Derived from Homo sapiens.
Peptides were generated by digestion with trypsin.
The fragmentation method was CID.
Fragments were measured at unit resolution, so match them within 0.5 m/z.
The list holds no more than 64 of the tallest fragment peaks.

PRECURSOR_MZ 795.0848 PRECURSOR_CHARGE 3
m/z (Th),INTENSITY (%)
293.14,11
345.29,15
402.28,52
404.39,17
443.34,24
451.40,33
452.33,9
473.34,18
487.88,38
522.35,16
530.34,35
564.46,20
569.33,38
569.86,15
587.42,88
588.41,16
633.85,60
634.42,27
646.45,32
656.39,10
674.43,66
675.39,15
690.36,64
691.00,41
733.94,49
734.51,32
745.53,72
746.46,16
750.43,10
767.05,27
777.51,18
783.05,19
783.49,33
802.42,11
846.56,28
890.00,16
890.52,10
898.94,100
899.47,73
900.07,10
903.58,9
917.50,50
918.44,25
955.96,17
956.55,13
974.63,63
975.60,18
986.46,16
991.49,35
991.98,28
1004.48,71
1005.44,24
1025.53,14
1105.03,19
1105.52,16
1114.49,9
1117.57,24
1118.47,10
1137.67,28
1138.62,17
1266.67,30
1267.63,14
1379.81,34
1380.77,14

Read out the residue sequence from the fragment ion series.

The precursor m/z of 795.0848 at charge 3+ translates to a neutral mass of 2382.233 Da.

The y-ion series, read from the C-terminus, with a start of 19.018 (water plus a proton):
y ion 345.29: +326.27 = a gap consistent with Y + Y
y ion 402.28: +56.99 = G
y ion 473.34: +71.06 = A
y ion 530.34: +57.00 = G
y ion 587.42: +57.08 = G
y ion 674.43: +87.01 = S
y ion 802.42: +127.99 = Q
y ion 917.50: +115.08 = D
y ion 1004.48: +86.98 = S
y ion 1117.57: +113.09 = L/I
Last y -> MH+ (whole peptide): 1265.67 = a gap, left open

b ions: N-terminus first, starting mass one proton (1.007):
b ion 646.45: +645.44 = a gap, left open
b ion 745.53: +99.08 = V
b ion 846.56: +101.03 = T
b ion 903.58: +57.02 = G
b ion 974.63: +71.05 = A
b ion 1137.67: +163.04 = Y
b ion 1266.67: +129.00 = E
b ion 1379.81: +113.14 = L/I

Sequence with mass gaps: {645.44}VTGAYELSDQSGGAG{326.27}. L stands for leucine or isoleucine, which have the same mass.

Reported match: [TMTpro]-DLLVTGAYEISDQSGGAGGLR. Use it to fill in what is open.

[TMTpro]-DLL weighs 645.402, for the gap of 645.44.
GLR weighs 326.207, for the gap of 326.27.
Calculated mass 2382.235 Da; observed 2382.233 Da.

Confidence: near certain
Marked peaks: 345.29 y(3); 402.28 y(4); 473.34 y(5); 530.34 y(6); 569.33 y(7)-H2O; 587.42 y(7); 588.41 y(7) iso1; 646.45 b(3); 656.39 y(8)-H2O; 674.43 y(8); 675.39 y(8) iso1; 690.36 b(10)^2; 733.94 b(11)^2; 745.53 b(4); 746.46 b(4) iso1; 802.42 y(9); 846.56 b(5); 890.00 b(14)-H2O^2; 898.94 b(14)^2; 903.58 b(6); 917.50 y(10); 918.44 y(10) iso1; 955.96 b(16)^2; 974.63 b(7); 975.60 b(7) iso1; 986.46 y(11)-H2O; 991.49 b(17)^2; 1004.48 y(11); 1005.44 y(11) iso1; 1105.03 b(20)^2; 1117.57 y(12); 1118.47 y(12) iso1; 1137.67 b(8); 1138.62 b(8) iso1; 1266.67 b(9); 1267.63 b(9) iso1; 1379.81 b(10); 1380.77 b(10) iso1